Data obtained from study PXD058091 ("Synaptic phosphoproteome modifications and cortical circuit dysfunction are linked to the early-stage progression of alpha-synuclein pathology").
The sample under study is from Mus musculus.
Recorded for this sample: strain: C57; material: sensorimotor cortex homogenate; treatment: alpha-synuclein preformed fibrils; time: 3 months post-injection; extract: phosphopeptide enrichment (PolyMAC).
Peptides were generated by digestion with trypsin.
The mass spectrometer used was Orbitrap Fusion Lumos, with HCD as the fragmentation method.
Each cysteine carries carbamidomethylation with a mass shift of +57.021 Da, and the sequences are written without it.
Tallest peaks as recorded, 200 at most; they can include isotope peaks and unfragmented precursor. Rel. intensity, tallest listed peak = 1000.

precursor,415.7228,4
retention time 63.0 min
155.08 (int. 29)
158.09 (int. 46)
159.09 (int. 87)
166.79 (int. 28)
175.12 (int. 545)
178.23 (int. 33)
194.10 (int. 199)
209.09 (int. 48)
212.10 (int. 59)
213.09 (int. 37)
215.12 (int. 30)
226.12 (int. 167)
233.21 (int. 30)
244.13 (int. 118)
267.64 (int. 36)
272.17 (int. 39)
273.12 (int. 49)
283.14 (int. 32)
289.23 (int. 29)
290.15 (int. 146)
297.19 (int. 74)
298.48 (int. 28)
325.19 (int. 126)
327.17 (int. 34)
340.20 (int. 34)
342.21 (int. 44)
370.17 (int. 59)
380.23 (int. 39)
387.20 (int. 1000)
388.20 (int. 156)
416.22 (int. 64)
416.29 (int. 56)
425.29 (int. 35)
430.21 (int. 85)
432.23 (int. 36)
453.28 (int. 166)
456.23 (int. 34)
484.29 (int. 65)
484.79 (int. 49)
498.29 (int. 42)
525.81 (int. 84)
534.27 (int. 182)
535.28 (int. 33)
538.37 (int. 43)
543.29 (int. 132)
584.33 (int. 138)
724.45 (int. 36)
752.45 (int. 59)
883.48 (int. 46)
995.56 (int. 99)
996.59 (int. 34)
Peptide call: DKWLKPGGLMFPDR
Estimated confidence: secure, 99%
Modifications: none; Calculated monoisotopic mass: 1658.8603 Da; Mass error: +1.1 ppm; Organism: Mus musculus
Peak labels:
387.20,y3
175.12,y1
194.10,y3(2+)
534.27,y4
226.12,b2-H2O
388.20,y3 iso1
290.15,y2
543.29,b4
325.19,internal-PGGL
244.13,b2
995.56,b9
159.09,immonium W
430.21,b3
370.17,y3-NH3
212.10,internal-PGG
273.12,y2-NH3
158.09,y1-NH3
498.29,b9(2+)
213.09,internal-PD
267.64,y4(2+)
340.20,internal-KPGG
535.28,y4 iso1
155.08,internal-PG